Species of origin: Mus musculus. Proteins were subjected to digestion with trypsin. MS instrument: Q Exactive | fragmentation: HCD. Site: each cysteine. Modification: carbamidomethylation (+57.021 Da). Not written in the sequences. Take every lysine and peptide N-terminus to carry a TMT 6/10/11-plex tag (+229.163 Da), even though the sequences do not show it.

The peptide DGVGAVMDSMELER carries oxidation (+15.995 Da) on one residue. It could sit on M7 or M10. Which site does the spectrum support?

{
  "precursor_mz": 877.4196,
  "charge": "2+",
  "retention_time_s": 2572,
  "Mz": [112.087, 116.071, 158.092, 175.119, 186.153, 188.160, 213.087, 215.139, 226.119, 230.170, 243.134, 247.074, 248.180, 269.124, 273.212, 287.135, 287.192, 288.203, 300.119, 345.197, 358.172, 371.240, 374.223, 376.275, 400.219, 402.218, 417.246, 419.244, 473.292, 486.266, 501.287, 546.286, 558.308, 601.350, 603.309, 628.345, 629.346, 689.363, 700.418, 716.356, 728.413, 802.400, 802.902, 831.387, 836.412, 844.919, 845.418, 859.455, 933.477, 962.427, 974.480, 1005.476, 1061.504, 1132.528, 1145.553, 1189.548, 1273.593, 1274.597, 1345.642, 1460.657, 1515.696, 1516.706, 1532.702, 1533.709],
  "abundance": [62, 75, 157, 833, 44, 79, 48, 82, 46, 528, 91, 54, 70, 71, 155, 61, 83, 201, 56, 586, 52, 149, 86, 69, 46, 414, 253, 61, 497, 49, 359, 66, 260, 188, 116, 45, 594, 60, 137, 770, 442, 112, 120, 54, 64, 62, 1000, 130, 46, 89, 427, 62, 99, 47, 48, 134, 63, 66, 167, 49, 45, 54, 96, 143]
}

A fit to b7 at 859.455, b8 at 974.480 and b9 at 1061.504 is obtained with M10 and not with M7. The site is M10, that is, DGVGAVMDSM[+15.9949]ELER.

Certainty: 0.99
Explained peaks:
m/z 845.418: precursor-CH4SO++
m/z 175.119: y1
m/z 716.356: y6-CH4SO
m/z 629.346: b5
m/z 345.197: b1
m/z 230.170: whole tag
m/z 473.292: a3
m/z 728.413: b6
m/z 974.480: b8
m/z 402.218: b2
m/z 501.287: b3
m/z 558.308: b4
m/z 417.246: y3
m/z 601.350: a5
m/z 1345.642: y13-CH4SO
m/z 158.092: y1-NH3
m/z 700.418: a6
m/z 1189.548: y11-CH4SO
m/z 859.455: b7
m/z 1061.504: b9
m/z 243.134: internal EL
m/z 962.427: y8-CH4SO
m/z 374.223: a2
m/z 215.139: internal EL-CO
m/z 1274.597: b11-CH4SO M+1
m/z 546.286: y4
m/z 1273.593: b11-CH4SO
m/z 112.087: imm. R-NH3
m/z 287.135: y2-NH3
m/z 247.074: internal MD
m/z 831.387: y7-CH4SO
m/z 1132.528: y10-CH4SO
m/z 400.219: y3-NH3